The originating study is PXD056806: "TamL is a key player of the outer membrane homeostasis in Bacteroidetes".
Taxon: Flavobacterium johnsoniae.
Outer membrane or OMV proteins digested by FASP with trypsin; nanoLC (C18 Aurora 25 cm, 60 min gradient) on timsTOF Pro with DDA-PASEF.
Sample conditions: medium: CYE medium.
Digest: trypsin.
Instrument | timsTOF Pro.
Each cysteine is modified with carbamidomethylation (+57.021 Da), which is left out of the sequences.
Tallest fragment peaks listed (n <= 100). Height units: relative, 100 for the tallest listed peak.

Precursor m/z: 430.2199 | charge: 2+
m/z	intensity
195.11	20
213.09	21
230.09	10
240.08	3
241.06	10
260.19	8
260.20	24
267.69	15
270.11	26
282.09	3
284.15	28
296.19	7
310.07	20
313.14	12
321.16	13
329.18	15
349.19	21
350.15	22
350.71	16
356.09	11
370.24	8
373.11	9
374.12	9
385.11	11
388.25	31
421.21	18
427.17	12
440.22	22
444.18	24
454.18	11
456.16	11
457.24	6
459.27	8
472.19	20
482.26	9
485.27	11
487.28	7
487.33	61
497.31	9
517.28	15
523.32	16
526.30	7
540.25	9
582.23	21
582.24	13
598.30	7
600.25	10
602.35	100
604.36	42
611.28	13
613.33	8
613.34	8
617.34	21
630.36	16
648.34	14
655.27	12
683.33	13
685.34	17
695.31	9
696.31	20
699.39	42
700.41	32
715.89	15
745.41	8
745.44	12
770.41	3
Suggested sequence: CPDVAGLK, probability 98%
Modified residues: only the fixed ones
Calculated mass: 858.4269 Da
Bond coverage: 4 of 7
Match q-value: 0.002
Neutral mass: 858.425 Da
Specificity: one end was not made by the enzyme
Order not fixed by the main ion series: C1-P2, A5-G6, L7-K8
Labelled peaks: 260.20 y2, 388.25 y4, 487.33 y5, 602.35 y6, 472.19 b4, 600.25 b6, 240.08 b2-H2O, 454.18 b4-H2O, 230.09 a2, 421.21 p-H2O++, 440.22 int PDVAG